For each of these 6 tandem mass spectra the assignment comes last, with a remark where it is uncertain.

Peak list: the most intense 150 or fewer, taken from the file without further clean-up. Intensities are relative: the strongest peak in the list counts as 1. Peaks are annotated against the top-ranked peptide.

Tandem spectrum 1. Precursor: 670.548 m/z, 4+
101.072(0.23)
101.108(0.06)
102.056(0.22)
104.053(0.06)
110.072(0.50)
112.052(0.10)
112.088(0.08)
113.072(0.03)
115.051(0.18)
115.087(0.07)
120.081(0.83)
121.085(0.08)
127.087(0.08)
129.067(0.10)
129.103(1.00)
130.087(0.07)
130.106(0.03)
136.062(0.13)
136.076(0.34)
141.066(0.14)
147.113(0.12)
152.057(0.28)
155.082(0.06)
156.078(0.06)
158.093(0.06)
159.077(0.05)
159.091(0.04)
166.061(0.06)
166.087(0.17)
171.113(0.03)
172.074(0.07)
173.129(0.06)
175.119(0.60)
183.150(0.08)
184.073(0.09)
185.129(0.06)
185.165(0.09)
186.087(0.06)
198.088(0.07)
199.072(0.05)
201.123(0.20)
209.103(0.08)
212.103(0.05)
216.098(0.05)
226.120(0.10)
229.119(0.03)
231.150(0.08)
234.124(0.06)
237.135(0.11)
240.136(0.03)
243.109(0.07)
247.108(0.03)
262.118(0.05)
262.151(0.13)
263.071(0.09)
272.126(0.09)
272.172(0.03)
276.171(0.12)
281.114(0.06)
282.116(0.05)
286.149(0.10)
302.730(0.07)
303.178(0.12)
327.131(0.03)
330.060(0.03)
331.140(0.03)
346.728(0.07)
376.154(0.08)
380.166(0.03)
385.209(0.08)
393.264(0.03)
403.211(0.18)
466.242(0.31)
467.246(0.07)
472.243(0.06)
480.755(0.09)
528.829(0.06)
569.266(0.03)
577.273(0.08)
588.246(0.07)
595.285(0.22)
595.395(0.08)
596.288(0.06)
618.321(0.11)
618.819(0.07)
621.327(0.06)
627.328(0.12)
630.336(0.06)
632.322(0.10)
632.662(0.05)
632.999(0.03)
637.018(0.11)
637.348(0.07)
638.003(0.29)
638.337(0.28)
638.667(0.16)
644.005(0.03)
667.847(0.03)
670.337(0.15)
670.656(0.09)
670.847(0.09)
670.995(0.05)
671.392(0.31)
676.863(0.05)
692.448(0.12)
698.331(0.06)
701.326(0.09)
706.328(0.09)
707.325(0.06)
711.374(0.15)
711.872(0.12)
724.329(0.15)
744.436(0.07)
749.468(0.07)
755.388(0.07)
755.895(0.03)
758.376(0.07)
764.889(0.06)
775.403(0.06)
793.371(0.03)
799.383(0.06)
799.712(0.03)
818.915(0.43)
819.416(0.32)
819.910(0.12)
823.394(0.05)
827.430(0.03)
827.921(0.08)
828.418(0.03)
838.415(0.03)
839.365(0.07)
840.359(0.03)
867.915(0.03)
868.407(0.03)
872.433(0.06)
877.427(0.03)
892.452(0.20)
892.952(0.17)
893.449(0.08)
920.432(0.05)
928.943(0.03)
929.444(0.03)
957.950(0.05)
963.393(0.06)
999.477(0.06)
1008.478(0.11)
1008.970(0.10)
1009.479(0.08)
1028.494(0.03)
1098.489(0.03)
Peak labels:
  175.119 y1 +R
  303.178 y2 +Q
  466.242 y3 +Y
  595.285 y4 +E
  724.329 y5 +E
  115.051 b2 +GG
  186.087 b3 +A
  243.109 b4 +G
  286.149 y2-NH3
  577.273 y4-H2O
  957.950 y15-H3PO4++
  1008.478 y16-H3PO4++
  698.331 b14-NH3++
  928.943 b18-H3PO4++
  158.093 a3
  380.166 int GNAH
  101.072 imm Q
  102.056 imm E
  110.072 imm H
  112.088 imm R-NH3
  120.081 imm F
  136.076 imm Y
  121.085 imm F isotope
  467.246 y3 isotope
  596.288 y4 isotope
  929.444 b18-H3PO4++ isotope
Plausible peptides:
1. GGAGNAHTYTQRPTLS[+79.9663]FDEEYQR at M+1 | toss-up
2. GGAGNAHTYTQRPT[+79.9663]LSFDEEYQR at M+1 | long shot
3. GGAGNAHTYT[+79.9663]QRPTLSFDEEYQR at M+1 | long shot
4. GGAGNAHT[+79.9663]YTQRPTLSFDEEYQR at M+1 | long shot

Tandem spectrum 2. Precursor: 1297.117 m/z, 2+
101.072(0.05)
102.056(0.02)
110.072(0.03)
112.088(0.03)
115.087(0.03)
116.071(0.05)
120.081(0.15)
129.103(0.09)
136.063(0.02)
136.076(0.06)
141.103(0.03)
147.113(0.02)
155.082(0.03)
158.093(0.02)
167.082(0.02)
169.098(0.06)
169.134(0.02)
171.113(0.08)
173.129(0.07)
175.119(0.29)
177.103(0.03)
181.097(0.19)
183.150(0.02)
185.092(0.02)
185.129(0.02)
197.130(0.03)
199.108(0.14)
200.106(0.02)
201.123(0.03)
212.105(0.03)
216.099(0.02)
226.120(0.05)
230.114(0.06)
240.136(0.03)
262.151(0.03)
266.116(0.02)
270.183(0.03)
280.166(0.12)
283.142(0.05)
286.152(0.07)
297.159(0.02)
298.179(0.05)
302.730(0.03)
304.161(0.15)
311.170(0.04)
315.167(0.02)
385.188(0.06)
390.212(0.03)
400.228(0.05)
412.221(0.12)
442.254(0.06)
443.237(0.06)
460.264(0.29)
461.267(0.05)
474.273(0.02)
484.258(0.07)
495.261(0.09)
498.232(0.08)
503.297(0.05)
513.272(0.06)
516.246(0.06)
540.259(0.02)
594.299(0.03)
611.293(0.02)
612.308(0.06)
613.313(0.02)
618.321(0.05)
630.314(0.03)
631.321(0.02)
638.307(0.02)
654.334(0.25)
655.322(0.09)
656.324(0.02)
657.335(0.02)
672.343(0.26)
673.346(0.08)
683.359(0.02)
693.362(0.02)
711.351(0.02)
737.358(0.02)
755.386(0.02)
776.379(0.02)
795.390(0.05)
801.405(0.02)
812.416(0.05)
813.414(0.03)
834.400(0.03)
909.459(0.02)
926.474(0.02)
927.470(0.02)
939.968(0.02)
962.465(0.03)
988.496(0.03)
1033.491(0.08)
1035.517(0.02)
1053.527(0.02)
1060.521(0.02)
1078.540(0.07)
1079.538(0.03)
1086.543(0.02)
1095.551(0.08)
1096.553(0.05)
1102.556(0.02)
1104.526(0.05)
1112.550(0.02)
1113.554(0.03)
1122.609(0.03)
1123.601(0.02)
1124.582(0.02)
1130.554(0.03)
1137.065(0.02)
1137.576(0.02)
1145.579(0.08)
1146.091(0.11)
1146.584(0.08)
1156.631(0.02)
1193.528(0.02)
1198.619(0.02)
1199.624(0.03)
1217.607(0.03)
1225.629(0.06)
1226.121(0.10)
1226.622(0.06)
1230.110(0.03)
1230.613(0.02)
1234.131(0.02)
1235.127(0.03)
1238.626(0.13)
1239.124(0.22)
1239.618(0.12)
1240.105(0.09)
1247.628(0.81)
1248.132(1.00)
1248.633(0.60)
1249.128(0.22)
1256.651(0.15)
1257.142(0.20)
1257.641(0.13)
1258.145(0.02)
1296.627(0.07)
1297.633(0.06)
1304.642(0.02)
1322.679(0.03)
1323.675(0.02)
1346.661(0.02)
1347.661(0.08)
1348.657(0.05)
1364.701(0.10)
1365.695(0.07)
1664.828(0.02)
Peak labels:
  175.119 y1 +R
  304.161 y2 +E
  460.264 y3 +R
  672.343 y5 +PD
  1193.528 y10
  1130.554 b11
  158.093 y1-NH3
  286.152 y2-H2O
  442.254 y3-H2O
  443.237 y3-NH3
  654.334 y5-H2O
  655.322 y5-NH3
  755.386 y6-H3PO4
  1095.551 y10-H3PO4
  1364.701 y13-H3PO4
  939.968 y18-H3PO4++
  1145.579 y22-H3PO4++
  385.188 b4-H2O
  484.258 b5-H2O
  926.474 b10-H2O
  927.470 b10-NH3
  1112.550 b11-H2O
  1664.828 b17-H2O
  177.103 a2
  1247.628 parent-H3PO4++
  141.103 int AP-CO
  167.082 int PS-H2O
  169.098 int AP
  171.113 int LG
  173.129 int TV-CO
  181.097 int PT-H2O
  185.092 int PS
  199.108 int PT
  201.123 int TV
  216.099 int NT
  280.166 int PTV-H2O
  298.179 int PTV
  315.167 int TVN
  412.221 int PTVN
  498.232 int PDRE
  102.056 imm E
  112.088 imm R-NH3
  120.081 imm F
  461.267 y3 isotope
  656.324 y5-NH3 isotope
  673.346 y5 isotope
  1096.553 y10-H3PO4 isotope
  1113.554 b11-H2O isotope
  1248.132 parent-H3PO4++ isotope
  1248.633 parent-H3PO4++ 2nd isotope
  1249.128 parent-H3PO4++ 3rd isotope
  1365.695 y13-H3PO4 isotope
Plausible peptides:
1. GFPTVNTLGGWPTAPSVGT[+79.9663]PDRER at M+1 | likely
2. GFPTVNTLGGWPTAPS[+79.9663]VGTPDRER at M+1 | long shot

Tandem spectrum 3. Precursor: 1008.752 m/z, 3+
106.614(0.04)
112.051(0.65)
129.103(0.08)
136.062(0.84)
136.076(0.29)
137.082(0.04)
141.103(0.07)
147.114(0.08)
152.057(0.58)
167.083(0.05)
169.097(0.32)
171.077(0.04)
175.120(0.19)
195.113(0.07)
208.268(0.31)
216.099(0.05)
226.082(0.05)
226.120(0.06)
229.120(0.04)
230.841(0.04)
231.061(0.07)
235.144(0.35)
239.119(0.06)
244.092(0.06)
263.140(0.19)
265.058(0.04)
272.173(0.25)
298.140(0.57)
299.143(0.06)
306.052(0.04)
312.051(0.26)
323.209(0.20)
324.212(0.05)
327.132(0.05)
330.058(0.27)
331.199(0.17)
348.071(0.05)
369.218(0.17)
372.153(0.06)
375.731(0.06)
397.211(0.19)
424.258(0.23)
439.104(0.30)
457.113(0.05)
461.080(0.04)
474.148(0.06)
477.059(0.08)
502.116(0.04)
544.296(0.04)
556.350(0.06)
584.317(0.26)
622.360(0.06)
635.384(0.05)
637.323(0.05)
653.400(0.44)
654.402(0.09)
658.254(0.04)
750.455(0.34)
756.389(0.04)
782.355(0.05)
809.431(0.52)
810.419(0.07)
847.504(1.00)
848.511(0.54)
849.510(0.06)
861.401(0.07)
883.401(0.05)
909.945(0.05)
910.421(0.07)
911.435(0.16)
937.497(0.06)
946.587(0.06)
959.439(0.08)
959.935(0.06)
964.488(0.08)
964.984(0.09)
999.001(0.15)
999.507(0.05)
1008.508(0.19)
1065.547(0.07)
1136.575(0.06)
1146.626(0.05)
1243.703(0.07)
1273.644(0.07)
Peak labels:
  147.114 y1 +K
  331.199 y3 +PS
  556.350 y5 +PK
  653.400 y6 +P
  750.455 y7 +P
  375.731 y7++
  847.504 y8 +P
  424.258 y8++
  946.587 y9 +V
  1243.703 y12 +PAE
  622.360 y12++
  231.061 b2 +DD
  474.148 b4 +NE
  129.103 y1-H2O
  635.384 y6-H2O
  298.140 int EAP
  323.209 int PPK
  397.211 int PAEV
  299.143 int EAP isotope
  324.212 int PPK isotope
  654.402 y6 isotope
  848.511 y8 isotope
  849.510 y8 2nd isotope
Plausible peptides:
1. DDNEPS[+79.9663]PARS[+79.9663]QS[+79.9663]GEAPAEVPPPPKPSK | likely

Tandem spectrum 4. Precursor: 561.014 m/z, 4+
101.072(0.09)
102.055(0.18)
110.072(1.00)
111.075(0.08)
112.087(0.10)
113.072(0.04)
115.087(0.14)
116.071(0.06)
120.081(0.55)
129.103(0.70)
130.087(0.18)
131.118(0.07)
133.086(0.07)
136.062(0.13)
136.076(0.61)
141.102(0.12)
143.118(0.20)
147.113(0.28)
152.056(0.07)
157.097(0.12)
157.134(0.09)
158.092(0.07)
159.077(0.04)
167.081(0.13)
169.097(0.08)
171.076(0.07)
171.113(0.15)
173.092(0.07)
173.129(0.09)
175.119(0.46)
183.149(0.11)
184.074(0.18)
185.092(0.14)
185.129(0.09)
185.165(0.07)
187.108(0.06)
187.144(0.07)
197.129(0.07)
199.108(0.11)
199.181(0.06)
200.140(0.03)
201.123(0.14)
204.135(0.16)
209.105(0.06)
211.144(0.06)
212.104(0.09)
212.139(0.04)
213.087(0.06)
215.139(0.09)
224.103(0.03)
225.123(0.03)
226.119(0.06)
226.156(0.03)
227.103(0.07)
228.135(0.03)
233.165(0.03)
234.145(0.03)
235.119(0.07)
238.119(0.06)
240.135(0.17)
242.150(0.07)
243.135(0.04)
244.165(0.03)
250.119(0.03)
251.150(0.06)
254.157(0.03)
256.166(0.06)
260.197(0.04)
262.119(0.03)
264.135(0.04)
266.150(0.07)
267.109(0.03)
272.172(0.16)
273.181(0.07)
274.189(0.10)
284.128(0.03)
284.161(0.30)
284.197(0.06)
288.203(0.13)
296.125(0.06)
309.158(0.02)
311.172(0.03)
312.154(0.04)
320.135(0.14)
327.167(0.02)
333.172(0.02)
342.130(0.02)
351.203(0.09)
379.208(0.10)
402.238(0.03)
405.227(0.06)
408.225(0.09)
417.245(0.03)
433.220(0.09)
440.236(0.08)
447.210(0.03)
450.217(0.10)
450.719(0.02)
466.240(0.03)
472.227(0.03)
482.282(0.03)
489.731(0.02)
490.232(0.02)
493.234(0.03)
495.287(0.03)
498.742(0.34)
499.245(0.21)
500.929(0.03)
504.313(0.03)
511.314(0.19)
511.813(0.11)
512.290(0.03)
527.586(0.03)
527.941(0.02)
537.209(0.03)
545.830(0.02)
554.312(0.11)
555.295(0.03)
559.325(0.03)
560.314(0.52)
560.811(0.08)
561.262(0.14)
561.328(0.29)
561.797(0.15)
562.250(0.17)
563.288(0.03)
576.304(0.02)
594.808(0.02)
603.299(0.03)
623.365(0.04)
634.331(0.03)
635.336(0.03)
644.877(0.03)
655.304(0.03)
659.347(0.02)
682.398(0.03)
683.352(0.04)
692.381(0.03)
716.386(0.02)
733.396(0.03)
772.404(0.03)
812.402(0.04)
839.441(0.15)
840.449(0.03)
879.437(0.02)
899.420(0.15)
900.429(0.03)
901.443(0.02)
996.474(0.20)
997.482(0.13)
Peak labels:
  175.119 y1 +R
  288.203 y2 +L
  417.245 y3 +E
  554.312 y4 +H
  683.352 y5 +E
  812.402 y6 +E
  899.420 y7 +S
  450.217 y7++
  996.474 y8 +P
  498.742 y8++
  242.150 b2 +LQ
  379.208 b3 +H
  563.288 b5 +PS
  634.331 b6 +A
  158.092 y1-NH3
  333.172 y5-H2O++
  489.731 y8-H2O++
  490.232 y8-NH3++
  225.123 b2-NH3
  309.158 b6-NH3++
  327.167 int PSAA
  101.072 imm Q
  102.055 imm E
  110.072 imm H
  112.087 imm R-NH3
  111.075 imm H isotope
  450.719 y7++ isotope
  499.245 y8++ isotope
  635.336 b6 isotope
  900.429 y7 isotope
  997.482 y8 isotope
Plausible peptides:
1. LQHPSAAS[+79.9663]TSALPSEEHELR at M+1 | toss-up
2. LQHPS[+79.9663]AASTSALPSEEHELR at M+1 | long shot
3. LQHPSAASTS[+79.9663]ALPSEEHELR at M+1 | long shot
4. LQHPSAAST[+79.9663]SALPSEEHELR at M+1 | long shot

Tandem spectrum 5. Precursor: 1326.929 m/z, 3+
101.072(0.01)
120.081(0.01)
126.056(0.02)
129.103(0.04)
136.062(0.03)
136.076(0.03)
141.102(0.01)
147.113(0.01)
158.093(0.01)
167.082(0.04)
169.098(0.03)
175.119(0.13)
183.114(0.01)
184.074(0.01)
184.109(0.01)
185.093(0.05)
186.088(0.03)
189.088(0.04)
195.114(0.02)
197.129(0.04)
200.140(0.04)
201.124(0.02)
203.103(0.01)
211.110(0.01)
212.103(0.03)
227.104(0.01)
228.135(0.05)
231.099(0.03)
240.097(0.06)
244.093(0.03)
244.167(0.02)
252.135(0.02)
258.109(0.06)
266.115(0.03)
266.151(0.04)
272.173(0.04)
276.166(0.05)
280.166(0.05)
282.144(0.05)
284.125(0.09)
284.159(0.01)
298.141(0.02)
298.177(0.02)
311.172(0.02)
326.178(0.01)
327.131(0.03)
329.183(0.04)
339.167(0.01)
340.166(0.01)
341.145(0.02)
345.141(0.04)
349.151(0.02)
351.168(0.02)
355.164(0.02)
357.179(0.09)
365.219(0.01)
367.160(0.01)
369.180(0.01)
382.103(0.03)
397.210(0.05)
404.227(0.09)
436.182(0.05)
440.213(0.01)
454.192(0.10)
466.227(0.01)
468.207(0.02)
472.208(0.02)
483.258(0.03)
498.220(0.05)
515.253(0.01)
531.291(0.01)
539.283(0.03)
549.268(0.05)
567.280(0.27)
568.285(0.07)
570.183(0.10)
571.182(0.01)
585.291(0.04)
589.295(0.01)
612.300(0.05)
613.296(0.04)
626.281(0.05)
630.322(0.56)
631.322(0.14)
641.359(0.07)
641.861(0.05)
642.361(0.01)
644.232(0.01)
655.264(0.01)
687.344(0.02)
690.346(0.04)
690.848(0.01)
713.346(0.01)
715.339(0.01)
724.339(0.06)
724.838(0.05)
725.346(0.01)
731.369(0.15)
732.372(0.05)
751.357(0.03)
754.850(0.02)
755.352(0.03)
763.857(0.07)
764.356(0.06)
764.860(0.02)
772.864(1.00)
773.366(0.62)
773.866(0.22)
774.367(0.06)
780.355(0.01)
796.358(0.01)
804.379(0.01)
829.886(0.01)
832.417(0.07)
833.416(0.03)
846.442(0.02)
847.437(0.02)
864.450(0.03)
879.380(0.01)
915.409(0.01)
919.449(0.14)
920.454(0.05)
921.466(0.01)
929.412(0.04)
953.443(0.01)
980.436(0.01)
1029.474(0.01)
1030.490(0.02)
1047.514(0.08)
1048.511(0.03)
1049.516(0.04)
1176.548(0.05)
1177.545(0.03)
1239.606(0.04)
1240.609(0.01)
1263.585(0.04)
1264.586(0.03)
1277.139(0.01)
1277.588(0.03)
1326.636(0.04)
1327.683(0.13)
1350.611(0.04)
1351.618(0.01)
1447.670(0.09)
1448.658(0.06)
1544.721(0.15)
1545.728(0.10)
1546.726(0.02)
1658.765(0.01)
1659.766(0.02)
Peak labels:
  175.119 y1 +R
  276.166 y2 +T
  404.227 y3 +Q
  630.322 y5 +PE
  731.369 y6 +T
  832.417 y7 +T
  919.449 y8 +S
  1047.514 y9 +Q
  1176.548 y10 +E
  1263.585 y11 +S
  1350.611 y12 +S
  1447.670 y13 +P
  724.339 y13++
  1544.721 y14 +P
  772.864 y14++
  1658.765 y15 +N
  829.886 y15++
  189.088 b2 +ST
  570.183 b5 +S[+79.9663]VD
  980.436 b9
  158.093 y1-NH3
  515.253 y4-H2O
  1030.490 y9-NH3
  715.339 y13-H2O++
  763.857 y14-H2O++
  258.109 b3-H3PO4
  357.179 b4-H3PO4
  472.208 b5-H3PO4
  585.291 b6-H3PO4
  167.082 int PS-H2O
  183.114 int SL-H2O
  184.109 int NP-CO
  185.093 int PS
  186.088 int GQ
  195.114 int PP
  200.140 int NI-CO
  201.124 int SL
  203.103 int TT
  212.103 int NP
  227.104 int PE
  228.135 int NI
  231.099 int TE
  244.093 int EN
  280.166 int LPS-H2O
  282.144 int PPS
  298.177 int LPS
  311.172 int NIT-H2O
  327.131 int TEN-H2O
  329.183 int NIT
  341.145 int ENP
  345.141 int TEN
  349.151 int YAN
  355.164 int PEQ
  369.180 int PPSS
  382.103 int S[+79.9663]VD
  483.258 int PSLGQ
  498.220 int PPSSE
  612.300 int PSLGQE
  626.281 int PPSSEQ
  101.072 imm Q
  136.076 imm Y
  571.182 b5 isotope
  631.322 y5 isotope
  724.838 y13++ isotope
  725.346 y13++ 2nd isotope
  732.372 y6 isotope
  764.356 y14-H2O++ isotope
  764.860 y14-H2O++ 2nd isotope
  773.366 y14++ isotope
  773.866 y14++ 2nd isotope
  774.367 y14++ 3rd isotope
  833.416 y7 isotope
  920.454 y8 isotope
  1048.511 y9 isotope
  1049.516 y9 2nd isotope
  1177.545 y10 isotope
  1264.586 y11 isotope
  1351.618 y12 isotope
  1545.728 y14 isotope
  1546.726 y14 2nd isotope
  1659.766 y15 isotope
Plausible peptides:
1. STS[+79.9663]VDLPSLGQEGM[+15.9949]EYANITENPPSSEQSTTPEQTR at M+2 | toss-up
2. STS[+79.9663]VDLPSLGQEGM[+15.9949]EYANITEN[+0.9840]PPSSEQSTTPEQTR at M+1 | long shot
3. S[+79.9663]TSVDLPSLGQEGM[+15.9949]EYANITENPPSSEQSTTPEQTR at M+2 | long shot
4. STS[+79.9663]VDLPSLGQEGM[+15.9949]EYAN[+0.9840]ITENPPSSEQSTTPEQTR at M+1 | long shot

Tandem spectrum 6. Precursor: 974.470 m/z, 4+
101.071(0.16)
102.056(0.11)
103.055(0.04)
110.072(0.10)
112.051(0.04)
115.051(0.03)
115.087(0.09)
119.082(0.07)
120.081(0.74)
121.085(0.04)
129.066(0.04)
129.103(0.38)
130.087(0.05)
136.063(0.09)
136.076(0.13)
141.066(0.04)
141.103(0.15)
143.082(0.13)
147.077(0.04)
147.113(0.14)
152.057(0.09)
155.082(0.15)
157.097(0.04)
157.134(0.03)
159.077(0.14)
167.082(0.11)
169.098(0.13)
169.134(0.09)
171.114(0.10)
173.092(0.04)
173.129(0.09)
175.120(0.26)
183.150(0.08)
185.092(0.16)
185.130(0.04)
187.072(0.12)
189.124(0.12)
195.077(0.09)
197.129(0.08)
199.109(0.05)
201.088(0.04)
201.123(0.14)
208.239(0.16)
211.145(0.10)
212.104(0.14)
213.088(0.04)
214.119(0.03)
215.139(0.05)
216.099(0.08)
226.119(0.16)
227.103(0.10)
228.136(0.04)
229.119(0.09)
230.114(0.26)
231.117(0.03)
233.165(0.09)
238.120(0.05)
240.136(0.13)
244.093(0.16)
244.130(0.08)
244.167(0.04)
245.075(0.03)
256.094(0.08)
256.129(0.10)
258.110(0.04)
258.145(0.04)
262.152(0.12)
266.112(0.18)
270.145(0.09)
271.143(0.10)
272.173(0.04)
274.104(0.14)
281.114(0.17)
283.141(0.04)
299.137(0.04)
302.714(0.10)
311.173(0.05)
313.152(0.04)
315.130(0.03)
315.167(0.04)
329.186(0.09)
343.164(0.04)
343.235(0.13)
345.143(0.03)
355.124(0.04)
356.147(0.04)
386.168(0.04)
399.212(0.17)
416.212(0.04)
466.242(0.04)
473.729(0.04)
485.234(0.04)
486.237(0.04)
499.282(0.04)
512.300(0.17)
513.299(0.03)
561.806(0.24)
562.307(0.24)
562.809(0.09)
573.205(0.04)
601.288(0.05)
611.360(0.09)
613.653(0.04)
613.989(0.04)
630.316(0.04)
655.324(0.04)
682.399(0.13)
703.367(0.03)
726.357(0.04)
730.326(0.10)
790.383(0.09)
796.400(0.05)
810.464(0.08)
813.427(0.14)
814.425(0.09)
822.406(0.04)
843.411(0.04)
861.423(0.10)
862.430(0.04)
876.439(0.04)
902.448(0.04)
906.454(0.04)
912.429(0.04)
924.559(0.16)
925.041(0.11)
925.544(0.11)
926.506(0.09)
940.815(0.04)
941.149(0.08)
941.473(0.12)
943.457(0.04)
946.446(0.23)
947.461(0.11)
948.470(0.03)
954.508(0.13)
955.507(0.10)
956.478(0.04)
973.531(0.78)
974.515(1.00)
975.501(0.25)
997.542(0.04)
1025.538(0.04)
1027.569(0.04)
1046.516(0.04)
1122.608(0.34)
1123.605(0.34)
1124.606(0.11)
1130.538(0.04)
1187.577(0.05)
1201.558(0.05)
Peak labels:
  175.120 y1 +R
  262.152 y2 +S
  159.077 b2 +SA
  230.114 b3 +A
  486.237 y5-H2O
  954.508 y9-H2O
  141.066 b2-H2O
  212.104 b3-H2O
  101.071 imm Q
  102.056 imm E
  110.072 imm H
  120.081 imm F
  121.085 imm F isotope
  231.117 b3 isotope
  955.507 y9-H2O isotope
Plausible peptides:
1. SAALDAFSFMDEEDETVNTGAVRSIHELRQAGANSR | long shot
2. GTHAVYLALAAADPAPPS[+79.9663]PNPMTPSPSPGTPGSSTTGPDK at M+2 | long shot

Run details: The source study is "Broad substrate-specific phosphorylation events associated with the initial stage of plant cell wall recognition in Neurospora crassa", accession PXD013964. The biological material was derived from Neurospora crassa. Digestion was done with trypsin. Data acquired on Q Exactive.